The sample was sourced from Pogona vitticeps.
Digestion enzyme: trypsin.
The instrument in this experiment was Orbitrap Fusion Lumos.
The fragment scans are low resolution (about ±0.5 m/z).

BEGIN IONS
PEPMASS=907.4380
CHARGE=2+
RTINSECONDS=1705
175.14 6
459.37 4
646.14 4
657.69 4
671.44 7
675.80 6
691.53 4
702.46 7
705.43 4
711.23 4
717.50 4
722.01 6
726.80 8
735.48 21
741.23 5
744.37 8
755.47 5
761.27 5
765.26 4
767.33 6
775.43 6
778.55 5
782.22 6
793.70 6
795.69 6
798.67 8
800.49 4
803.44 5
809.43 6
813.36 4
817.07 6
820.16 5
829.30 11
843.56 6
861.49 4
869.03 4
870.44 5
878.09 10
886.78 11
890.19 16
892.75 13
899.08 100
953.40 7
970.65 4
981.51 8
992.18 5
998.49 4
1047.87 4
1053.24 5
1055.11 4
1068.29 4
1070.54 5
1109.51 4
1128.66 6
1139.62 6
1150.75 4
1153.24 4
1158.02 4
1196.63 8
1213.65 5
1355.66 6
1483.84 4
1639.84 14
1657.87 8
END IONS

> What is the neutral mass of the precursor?
1812.861 Da; that is (m/z − 1.00728) times 2.

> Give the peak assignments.
  175.14 y1 +R
  459.37 y3 +QR
  861.49 y6 +WSE
  998.49 y7 +H
  1213.65 y9 +SQ
  735.48 y11^2 +QK
  953.40 b8
  1139.62 b9 +W
  1355.66 b11 +SE
  1483.84 b12 +Q
  1639.84 b13 +R
  843.56 y6-H2O
  981.51 y7-NH3
  1109.51 y8-NH3
  1196.63 y9-NH3

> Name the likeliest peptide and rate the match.
SQEQKSQHWSEQRR 99%

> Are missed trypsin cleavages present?
No cut occurred after K5 and R13, so the count is 2.

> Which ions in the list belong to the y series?
y1, y3, y6, y7, y9 and y11.

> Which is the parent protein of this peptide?
Myomesin-2 (MYOM2, A0A6J0SPQ0), residues 80 to 93.

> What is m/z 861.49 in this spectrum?
At m/z 861.49: y6, corresponding to the last 6 residues (WSEQRR), charge 1+.